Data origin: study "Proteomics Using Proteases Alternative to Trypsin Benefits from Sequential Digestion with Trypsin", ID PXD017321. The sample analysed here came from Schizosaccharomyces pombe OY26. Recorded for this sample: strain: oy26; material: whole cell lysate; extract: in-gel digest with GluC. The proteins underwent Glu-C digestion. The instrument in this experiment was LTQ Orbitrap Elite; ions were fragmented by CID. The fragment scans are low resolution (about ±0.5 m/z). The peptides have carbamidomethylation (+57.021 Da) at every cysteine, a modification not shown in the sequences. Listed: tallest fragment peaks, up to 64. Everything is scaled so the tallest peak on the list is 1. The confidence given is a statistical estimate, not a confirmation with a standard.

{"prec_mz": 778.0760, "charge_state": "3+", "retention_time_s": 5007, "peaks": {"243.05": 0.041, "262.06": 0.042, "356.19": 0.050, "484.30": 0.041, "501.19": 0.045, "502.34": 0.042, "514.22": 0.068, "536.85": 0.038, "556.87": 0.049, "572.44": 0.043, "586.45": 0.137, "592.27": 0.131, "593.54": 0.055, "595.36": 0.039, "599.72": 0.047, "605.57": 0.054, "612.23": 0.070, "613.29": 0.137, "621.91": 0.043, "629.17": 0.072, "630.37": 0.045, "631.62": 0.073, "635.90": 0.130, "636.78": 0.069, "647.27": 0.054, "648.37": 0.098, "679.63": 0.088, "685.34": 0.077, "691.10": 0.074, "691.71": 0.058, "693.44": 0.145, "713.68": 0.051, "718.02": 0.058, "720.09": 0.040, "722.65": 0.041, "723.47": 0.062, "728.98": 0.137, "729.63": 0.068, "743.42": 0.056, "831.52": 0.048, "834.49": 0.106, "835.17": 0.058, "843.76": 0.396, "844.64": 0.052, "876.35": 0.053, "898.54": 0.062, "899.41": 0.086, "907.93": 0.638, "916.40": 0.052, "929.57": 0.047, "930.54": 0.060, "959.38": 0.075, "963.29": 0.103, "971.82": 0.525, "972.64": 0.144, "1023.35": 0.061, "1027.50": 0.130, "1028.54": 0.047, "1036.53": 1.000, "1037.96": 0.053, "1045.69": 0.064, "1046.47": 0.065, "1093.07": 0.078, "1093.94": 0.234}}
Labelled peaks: 262.06 is y2 +NE | 647.27 is y5 +QQE | 876.35 is y7 +TQ | 1045.69 is y19^2 | 243.05 is b2 +LE | 592.27 is b5 +VIH | 831.52 is b8 +PAA | 536.85 is b10^2 +KL | 586.45 is b11^2 +V | 635.90 is b12^2 +V | 693.44 is b13^2 +D | 728.98 is b14^2 +A | 843.76 is b16^2 +TQ | 907.93 is b17^2 +Q | 971.82 is b18^2 +Q | 648.37 is b18^3 | 1036.53 is b19^2 +E | 1093.07 is b20^2 +N | 501.19 is y4-18 | 834.49 is b16-18^2 | 1027.50 is b19-18^2 or b19-17^2
First choice: LEVIHPAAKLVVDATQQQENE
Match confidence: 99%
Could also be: none
Formula: C101H166N28O35 | Precursor error: -0.4 ppm | Explained intensity: 58% | Cleavages seen: 13 of 20 | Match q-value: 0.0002 | Species: Schizosaccharomyces pombe | Observed mass: 2331.206 Da